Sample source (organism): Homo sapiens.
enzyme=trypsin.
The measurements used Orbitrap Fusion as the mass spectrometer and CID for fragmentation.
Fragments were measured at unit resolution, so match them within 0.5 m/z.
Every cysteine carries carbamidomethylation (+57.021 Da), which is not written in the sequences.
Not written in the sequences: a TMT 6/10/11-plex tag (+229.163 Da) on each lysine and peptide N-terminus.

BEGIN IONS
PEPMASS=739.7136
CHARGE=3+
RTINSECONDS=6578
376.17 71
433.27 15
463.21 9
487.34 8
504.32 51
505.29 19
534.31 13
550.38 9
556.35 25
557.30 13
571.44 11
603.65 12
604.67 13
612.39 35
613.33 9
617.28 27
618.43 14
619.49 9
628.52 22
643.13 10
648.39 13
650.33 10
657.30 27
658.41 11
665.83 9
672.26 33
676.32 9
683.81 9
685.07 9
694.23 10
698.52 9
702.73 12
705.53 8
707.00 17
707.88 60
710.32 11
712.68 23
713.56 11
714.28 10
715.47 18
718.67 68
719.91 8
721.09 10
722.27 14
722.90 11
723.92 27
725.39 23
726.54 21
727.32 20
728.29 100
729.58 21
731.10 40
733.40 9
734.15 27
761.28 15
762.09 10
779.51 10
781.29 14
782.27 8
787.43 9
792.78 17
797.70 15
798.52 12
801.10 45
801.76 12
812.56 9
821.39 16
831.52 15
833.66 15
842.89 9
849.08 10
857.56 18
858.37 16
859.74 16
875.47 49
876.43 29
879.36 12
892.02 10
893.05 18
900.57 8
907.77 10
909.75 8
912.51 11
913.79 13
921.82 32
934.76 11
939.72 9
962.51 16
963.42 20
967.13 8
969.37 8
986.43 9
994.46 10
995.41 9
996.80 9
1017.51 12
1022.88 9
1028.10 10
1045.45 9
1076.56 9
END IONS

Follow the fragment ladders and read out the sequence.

The precursor ion at m/z 739.7136 carries charge 3+, so its neutral mass is 2216.119 Da.

Series: y; read from: C-terminus; start: water plus a proton (19.018):
y1 376.17: +357.15 = K(+229.16)
y2 504.32: +128.15 = Q
y3 617.28: +112.96 = L/I
y5 879.36: +262.08 = a gap that fits D + F, or D + M(+15.99), or M + M, or V + Y (order open)
y6 994.46: +115.10 = D
Remaining mass between the last y ion and MH+: 1222.67 = residues not identified by this step

The b-ion series, read from the N-terminus, with a start of 1.007 (one proton):
b 556.35: +555.34 = a gap consistent with Y + Y, after taking off the terminal +229.16
b 657.30: +100.95 = T
b 728.29: +70.99 = A
b 875.47: +147.18 = F
b 962.51: +87.04 = S
b 1076.56: +114.05 = N

The complement of y 994.46 lies 147.11 from b 1076.56: a gap consistent with F, or M(+15.99)

Sequence with mass gaps: [gap 555.34]TAFSN[gap 147.11]D[gap 262.08]LQK. L = Leu or Ile.

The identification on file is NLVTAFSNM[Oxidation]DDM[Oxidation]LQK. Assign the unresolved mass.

- [TMT6plex]-NLV: calculated 555.358, observed 555.34
- M[Oxidation]: calculated 147.035, observed 147.11
- DM[Oxidation]: calculated 262.062, observed 262.08
Calculated mass 2216.122 Da; observed 2216.119 Da.

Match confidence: 99%
Interpreted peaks: 376.17 y1 | 487.34 y2-NH3 | 504.32 y2 | 505.29 y2+i | 556.35 b3 | 612.39 b9(2+) | 617.28 y3 | 618.43 y3+i | 657.30 b4 | 658.41 b4+i | 672.26 y9(2+) | 710.32 b5-H2O | 728.29 b5 | 801.10 b12(2+) | 831.52 y12(2+) | 875.47 b6 | 876.43 b6+i | 879.36 y5 | 921.82 b14(2+) | 962.51 b7 | 994.46 y6 | 1076.56 b8